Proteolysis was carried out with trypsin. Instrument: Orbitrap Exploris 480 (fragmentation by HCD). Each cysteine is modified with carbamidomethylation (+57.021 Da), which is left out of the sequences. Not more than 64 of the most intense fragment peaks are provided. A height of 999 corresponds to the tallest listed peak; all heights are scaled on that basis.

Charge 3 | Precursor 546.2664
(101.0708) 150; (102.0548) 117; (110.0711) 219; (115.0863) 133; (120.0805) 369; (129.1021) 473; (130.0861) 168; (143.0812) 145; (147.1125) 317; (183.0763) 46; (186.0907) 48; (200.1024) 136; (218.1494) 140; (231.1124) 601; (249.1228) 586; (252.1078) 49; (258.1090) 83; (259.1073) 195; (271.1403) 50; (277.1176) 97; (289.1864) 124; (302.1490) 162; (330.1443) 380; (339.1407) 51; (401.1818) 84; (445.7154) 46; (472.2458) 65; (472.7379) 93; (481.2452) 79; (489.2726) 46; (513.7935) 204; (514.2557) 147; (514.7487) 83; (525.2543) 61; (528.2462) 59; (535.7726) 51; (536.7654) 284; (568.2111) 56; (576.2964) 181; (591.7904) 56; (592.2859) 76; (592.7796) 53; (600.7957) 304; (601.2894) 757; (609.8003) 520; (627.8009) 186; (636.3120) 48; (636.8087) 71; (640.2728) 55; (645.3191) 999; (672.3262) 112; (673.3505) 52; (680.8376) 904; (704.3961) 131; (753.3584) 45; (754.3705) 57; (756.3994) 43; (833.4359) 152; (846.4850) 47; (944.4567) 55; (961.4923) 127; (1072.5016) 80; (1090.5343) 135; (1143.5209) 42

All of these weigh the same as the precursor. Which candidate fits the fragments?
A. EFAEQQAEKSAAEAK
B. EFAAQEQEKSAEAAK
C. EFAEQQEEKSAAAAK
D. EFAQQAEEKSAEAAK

B.

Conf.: near certain, 99%
Ion assignments:
  147.11 y1
  218.15 y2
  289.19 y3
  576.30 y6
  704.40 y7
  833.44 y8
  961.49 y9
  481.25 y9^2+
  1090.53 y10
  609.80 y11^2+
  645.32 y12^2+
  680.84 y13^2+
  754.37 y14^2+
  277.12 b2
  129.10 y1-H2O
  130.09 y1-NH3
  472.74 y9-NH3^2+
  536.77 y10-H2O^2+
  600.80 y11-H2O^2+
  636.31 y12-H2O^2+
  636.81 y12-NH3^2+
  672.33 y13-NH3^2+
  259.11 b2-H2O
  330.14 b3-H2O
  401.18 b4-H2O
  102.05 a1
  249.12 a2
  115.09 internal AA-CO
  143.08 internal AA
  200.10 internal AQ
  258.11 internal QE
  271.14 internal AAQ
  101.07 imm Q
  120.08 imm F